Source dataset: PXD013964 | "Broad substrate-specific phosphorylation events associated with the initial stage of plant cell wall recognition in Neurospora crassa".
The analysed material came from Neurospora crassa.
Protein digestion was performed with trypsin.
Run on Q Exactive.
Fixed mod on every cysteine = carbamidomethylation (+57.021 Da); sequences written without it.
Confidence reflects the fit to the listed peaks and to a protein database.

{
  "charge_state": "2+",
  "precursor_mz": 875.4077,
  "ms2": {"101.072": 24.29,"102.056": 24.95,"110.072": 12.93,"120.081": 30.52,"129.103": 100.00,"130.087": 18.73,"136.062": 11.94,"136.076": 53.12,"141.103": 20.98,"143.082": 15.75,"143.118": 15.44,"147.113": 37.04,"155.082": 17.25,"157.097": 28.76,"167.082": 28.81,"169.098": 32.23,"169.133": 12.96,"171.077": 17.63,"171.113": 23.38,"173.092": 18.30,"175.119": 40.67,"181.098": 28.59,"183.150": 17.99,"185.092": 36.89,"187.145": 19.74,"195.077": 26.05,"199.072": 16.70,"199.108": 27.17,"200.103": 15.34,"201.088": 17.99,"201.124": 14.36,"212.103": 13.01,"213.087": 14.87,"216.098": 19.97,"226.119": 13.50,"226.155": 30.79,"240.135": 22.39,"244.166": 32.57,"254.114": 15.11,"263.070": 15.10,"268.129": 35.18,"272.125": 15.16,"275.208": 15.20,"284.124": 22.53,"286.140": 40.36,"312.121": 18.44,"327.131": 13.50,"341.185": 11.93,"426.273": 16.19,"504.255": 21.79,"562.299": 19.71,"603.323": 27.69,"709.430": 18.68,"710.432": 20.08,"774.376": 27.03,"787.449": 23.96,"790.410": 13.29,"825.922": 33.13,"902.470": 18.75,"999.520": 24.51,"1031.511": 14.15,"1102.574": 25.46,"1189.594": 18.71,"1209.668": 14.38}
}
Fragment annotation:
101.07: imm(Q)
102.06: imm(E)
143.12: a2
171.11: b2
175.12: y1
268.13: b3-H2O
286.14: b3
504.26: y4
603.32: y5
787.45: y7
902.47: y8
1031.51: y9
1189.59: y11
Peptide call: GLDM(ox)QSAEDAIVNNTR
ID confidence: 99%
Chemical formula: C69H116N22O29S
Calculated mass: 1748.7999 Da
Cleavages seen: 9 of 15
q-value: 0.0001
From protein: Thiamine thiazole synthase (NCU06110, Q1K6I4)
Organism: Neurospora crassa
Neutral mass: 1748.801 Da